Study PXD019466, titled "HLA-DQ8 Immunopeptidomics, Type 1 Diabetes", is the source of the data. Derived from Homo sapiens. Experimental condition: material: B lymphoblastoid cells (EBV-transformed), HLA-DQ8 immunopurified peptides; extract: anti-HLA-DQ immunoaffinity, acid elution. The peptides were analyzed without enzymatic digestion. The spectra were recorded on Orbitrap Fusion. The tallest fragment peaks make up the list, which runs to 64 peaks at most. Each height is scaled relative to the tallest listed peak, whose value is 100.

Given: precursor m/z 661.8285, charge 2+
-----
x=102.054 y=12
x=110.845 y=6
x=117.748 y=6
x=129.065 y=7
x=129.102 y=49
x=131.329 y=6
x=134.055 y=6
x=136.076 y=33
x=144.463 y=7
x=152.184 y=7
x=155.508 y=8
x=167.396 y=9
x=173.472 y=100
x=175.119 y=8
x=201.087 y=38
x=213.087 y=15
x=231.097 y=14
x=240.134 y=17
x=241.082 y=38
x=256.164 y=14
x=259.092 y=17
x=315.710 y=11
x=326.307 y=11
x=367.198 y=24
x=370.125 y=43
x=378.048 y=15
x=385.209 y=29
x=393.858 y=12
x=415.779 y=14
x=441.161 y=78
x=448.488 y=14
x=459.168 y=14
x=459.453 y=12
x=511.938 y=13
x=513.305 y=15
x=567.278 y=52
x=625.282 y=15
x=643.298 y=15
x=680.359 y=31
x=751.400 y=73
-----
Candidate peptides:
* EEEAIALAEKYG: 0.99
Modified residues: none | Formula: C58H91N13O22 | Monoisotopic mass: 1321.6402 Da | Mass error: +1.7 ppm | Intensity explained: 60% | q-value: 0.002 | Protein's organism: Homo sapiens | Observed mass: 1321.642 Da
Annotated peaks: 102.054: a1 | 136.076: Imm-Y | 201.087: internal EA | 231.097: a2 | 241.082: b2-H2O | 256.164: internal AIA | 259.092: b2 | 367.198: y3 | 370.125: b3-H2O | 385.209: internal EAIA | 441.161: b4-H2O | 459.168: b4 | 567.278: y5 | 625.282: b6-H2O | 643.298: b6 | 680.359: y6 | 751.400: y7